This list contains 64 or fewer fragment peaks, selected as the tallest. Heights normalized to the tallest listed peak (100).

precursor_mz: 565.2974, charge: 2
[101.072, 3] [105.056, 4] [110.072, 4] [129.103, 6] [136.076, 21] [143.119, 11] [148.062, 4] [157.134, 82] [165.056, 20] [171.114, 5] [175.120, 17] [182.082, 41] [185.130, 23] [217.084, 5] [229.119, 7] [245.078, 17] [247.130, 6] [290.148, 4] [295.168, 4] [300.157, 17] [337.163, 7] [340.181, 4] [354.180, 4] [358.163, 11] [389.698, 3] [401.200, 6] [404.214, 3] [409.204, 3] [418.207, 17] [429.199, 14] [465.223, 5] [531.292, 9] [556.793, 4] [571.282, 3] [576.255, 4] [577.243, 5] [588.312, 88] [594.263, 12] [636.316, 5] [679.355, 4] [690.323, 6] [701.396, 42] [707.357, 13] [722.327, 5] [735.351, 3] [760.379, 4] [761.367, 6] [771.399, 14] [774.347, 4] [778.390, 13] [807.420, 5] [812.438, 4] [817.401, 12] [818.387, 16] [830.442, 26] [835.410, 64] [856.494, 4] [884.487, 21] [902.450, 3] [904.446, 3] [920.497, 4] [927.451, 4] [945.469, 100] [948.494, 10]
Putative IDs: {"AIDELGIQDR": "99%"}
Modified residues: none
Calculated monoisotopic mass: 1128.5775 Da
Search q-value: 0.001
Order not fixed by the main ion series: A1-I2
Interpreted peaks: 101.07 = imm Q, 143.12 = LG-CO internal, 157.13 = a2, 171.11 = LG internal, 175.12 = y1, 185.13 = b2, 217.08 = DE-CO internal, 229.12 = ID internal, 245.08 = DE internal, 290.15 = y2, 300.16 = b3, 358.16 = IDE internal, 418.21 = y3, 429.20 = b4, 531.29 = y4, 571.28 = y5-NH3, 588.31 = y5, 701.40 = y6, 812.44 = y7-H2O, 830.44 = y7, 927.45 = y8-H2O, 945.47 = y8

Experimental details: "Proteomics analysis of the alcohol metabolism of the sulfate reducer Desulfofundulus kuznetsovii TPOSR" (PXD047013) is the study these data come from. Sample source (organism): Desulfofundulus sp. TPOSR. Sample details: strain: TPOSR (DSM 110707); genome: GCF_011393055.1; material: cells; time: mid-exponential phase. The proteins had been digested by trypsin. Setup: Orbitrap Exploris 480, HCD.